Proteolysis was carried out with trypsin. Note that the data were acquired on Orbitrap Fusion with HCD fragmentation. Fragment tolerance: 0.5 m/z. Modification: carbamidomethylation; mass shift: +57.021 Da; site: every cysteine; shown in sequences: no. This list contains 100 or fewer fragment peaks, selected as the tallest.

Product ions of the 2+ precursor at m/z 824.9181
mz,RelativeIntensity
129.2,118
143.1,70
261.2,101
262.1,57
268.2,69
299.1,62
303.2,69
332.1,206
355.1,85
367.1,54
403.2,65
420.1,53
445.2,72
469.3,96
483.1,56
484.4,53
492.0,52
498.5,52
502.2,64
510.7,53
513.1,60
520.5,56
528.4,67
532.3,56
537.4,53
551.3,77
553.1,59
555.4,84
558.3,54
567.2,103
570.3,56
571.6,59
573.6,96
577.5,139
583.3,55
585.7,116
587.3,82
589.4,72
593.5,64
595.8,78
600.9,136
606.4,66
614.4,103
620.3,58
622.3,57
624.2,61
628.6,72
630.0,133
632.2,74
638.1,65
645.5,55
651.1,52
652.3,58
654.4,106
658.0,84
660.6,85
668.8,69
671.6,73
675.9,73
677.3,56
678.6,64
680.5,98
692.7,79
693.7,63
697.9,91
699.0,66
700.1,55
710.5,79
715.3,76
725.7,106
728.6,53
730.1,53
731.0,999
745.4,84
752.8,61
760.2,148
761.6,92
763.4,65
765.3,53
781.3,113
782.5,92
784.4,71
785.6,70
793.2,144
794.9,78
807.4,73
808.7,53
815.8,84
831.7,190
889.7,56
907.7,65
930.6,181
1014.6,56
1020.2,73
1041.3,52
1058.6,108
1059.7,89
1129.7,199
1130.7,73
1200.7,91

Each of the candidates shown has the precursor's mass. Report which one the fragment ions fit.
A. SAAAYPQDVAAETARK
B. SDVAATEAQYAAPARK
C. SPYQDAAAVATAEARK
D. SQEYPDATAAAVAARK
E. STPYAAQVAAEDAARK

The answer is E.

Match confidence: 99%
Peaks accounted for: y1-H2O at 129.2 | b3-H2O at 268.2 | y2 at 303.2 | b5-H2O at 502.2 | y12++ at 600.9 | y14++ at 731.0 | prec-H2O++ at 815.8 | y8 at 831.7 | b9 at 889.7 | y9 at 930.6 | y10 at 1058.6 | y10 isotope at 1059.7 | y11 at 1129.7 | y11 isotope at 1130.7 | y12 at 1200.7